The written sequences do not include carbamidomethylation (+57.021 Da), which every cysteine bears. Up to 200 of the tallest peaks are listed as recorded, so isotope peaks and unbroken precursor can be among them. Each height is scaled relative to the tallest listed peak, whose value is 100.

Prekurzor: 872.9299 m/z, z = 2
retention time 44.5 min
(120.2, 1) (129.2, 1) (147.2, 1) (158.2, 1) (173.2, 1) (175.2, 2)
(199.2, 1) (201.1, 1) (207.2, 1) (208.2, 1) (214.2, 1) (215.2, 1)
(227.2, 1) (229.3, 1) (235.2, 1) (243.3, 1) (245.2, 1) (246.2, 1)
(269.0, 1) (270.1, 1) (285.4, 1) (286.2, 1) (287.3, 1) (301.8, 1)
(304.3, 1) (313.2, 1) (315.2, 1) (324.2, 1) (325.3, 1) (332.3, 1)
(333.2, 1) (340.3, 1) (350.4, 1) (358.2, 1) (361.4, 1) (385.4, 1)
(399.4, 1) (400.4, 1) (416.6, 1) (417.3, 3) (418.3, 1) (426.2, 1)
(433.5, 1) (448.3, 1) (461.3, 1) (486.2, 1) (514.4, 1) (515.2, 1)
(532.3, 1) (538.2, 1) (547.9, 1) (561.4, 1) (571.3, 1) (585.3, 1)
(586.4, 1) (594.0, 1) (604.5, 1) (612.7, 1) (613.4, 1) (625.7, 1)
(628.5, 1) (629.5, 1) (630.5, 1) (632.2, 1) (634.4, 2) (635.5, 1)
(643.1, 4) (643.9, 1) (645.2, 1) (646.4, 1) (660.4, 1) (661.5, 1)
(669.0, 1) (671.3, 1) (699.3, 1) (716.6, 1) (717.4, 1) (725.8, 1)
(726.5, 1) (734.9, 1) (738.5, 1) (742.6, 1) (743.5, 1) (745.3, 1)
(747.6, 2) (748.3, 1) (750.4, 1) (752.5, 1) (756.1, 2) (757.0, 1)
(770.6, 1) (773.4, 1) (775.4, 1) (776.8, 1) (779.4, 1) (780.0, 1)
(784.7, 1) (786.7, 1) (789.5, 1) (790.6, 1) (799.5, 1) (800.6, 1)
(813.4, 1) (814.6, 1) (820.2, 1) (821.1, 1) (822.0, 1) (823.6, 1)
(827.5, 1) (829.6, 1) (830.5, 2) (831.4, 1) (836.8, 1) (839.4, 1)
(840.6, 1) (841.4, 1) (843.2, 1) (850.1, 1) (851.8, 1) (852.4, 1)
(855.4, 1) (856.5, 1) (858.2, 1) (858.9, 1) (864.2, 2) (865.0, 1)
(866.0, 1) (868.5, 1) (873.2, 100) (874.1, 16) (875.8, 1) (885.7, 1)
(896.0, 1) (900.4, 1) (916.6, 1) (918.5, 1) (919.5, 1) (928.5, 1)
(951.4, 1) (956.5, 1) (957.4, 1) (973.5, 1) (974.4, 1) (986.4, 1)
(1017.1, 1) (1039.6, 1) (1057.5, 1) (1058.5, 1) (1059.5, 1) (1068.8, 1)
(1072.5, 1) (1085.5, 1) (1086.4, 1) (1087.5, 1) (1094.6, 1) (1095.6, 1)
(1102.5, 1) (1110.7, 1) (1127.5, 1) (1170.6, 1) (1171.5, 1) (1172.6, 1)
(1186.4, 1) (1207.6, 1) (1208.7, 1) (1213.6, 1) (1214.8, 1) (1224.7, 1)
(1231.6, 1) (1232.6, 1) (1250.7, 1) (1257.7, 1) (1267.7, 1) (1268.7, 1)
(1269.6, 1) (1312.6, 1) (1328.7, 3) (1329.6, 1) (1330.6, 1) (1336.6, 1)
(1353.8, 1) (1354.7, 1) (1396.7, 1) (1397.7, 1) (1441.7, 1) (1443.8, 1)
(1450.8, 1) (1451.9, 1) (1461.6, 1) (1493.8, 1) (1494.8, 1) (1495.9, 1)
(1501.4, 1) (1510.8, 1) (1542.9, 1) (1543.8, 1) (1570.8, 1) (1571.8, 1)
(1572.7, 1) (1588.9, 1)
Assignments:
m/z 175.2: y1+ +R
m/z 417.3: y3+ +LE
m/z 532.3: y4+ +D
m/z 660.4: y5+ +Q
m/z 789.5: y6+ +E
m/z 918.5: y7+ +E
m/z 643.1: y10++ +PLR
m/z 1510.8: y12+ +PE
m/z 756.1: y12++
m/z 235.2: b2+ +SF
m/z 332.3: b3+ +P
m/z 461.3: b4+ +E
m/z 671.3: b6+ +PL
m/z 827.5: b7+ +R
m/z 956.5: b8+ +E
m/z 1085.5: b9+ +E
m/z 1213.6: b10+ +Q
m/z 1328.7: b11+ +D
m/z 1441.7: b12+ +L
m/z 1570.8: b13+ +E
m/z 158.2: y1-NH3+
m/z 286.2: y2-H2O+
m/z 900.4: y7-H2O+
m/z 1057.5: y8-NH3+
m/z 1170.6: y9-NH3+
m/z 1267.7: y10-NH3+
m/z 1396.7: y11-NH3+
m/z 1493.8: y12-NH3+
m/z 207.2: a2+
m/z 864.2: prec-H2O++
m/z 120.2: immonium F
m/z 418.3: y3+ isotope
m/z 661.5: y5+ isotope
m/z 790.6: y6+ isotope
m/z 919.5: y7+ isotope
m/z 1058.5: y8-NH3+ isotope
m/z 1086.4: b9+ isotope
m/z 1268.7: y10-NH3+ isotope
m/z 1329.6: b11+ isotope
m/z 1494.8: y12-NH3+ isotope
m/z 1571.8: b13+ isotope
Candidate sequences:
1. SFPEPLREEQDLER | 0.99
PTMs: none; Calculated mass: 1743.8428 Da; Precursor mass error: +1.4 ppm; Explained intensity: 16%; Bonds covered: 11 of 13; Measured neutral mass: 1743.845 Da; Residues the ladder does not order: S1-F2, P5-L6

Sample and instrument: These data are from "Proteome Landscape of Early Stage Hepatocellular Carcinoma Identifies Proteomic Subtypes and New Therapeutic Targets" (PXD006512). This sample is of Homo sapiens origin. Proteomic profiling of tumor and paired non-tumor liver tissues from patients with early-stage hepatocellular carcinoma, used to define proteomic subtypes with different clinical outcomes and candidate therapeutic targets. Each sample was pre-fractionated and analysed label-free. The digesting enzyme was trypsin. Note that the data were acquired on Orbitrap Fusion with HCD fragmentation. The fragment scans are low resolution (about ±0.5 m/z).